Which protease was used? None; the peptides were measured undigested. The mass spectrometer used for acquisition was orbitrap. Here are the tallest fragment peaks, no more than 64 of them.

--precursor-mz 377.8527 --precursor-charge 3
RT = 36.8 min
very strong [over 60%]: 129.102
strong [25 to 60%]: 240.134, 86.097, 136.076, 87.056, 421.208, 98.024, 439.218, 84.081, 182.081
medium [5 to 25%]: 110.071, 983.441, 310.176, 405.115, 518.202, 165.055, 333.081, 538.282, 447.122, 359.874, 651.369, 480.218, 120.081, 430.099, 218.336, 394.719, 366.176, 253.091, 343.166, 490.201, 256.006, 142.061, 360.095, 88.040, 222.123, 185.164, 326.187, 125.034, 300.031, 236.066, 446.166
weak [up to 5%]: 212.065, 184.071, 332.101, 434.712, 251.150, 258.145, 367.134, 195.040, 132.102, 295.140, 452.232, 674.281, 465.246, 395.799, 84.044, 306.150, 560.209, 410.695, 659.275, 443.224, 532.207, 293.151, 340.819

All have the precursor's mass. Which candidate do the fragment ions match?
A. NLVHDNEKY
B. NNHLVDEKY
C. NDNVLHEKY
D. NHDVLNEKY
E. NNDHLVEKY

(E)

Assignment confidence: 99%
Assigned peaks: 182.081: y1, 310.176: y2, 439.218: y3, 538.282: y4, 651.369: y5, 326.187: y5 2+, 394.719: y6 2+, 452.232: y7 2+, 293.151: y2-NH3, 421.208: y3-H2O, 443.224: y7-H2O 2+, 212.065: b2-NH3, 87.056: a1, 366.176: int DHL, 367.134: int NDH, 465.246: int DHLV, 480.218: int NDHL, 84.044: imm E-H2O, 84.081: imm K-NH3, 86.097: imm L/I, 88.040: imm D, 110.071: imm H, 136.076: imm Y